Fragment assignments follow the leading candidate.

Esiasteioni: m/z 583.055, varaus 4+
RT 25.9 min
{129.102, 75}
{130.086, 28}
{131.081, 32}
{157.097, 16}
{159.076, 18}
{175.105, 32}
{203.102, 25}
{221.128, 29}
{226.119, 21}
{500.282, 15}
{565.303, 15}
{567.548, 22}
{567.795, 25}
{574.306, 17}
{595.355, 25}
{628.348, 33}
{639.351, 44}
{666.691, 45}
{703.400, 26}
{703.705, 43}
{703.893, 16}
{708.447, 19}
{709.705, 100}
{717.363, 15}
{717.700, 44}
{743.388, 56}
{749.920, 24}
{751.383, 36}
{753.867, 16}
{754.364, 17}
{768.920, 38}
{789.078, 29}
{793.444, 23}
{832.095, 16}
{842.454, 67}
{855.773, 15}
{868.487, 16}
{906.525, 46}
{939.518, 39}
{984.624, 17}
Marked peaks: 639.351 y_11++, 703.400 y_12++, 768.920 y_13++, 842.454 y_14++, 628.348 y_16+++, 666.691 y_17+++, 709.705 y_18+++, 743.388 y_19+++, 203.102 b_2, 175.105 a_2
Rank 1: TTEDAKFMKAQTRYLEAVAR, probability 0.90
Share of listed intensity explained: 38%
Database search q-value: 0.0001
Source protein: Beta-galactosidase (Amuc_0771, B2UQ71)
Protein's organism: Akkermansia muciniphila

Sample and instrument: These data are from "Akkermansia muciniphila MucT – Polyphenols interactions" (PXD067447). The specimen is from Akkermansia muciniphila ATCC BAA-835. The sample: strain: MucT (ATCC BAA-835); material: cells; medium: basal medium; treatment: vehicle control; time: 21 h. Protease for the digest: trypsin. Measured on Orbitrap Exploris 480 (HCD).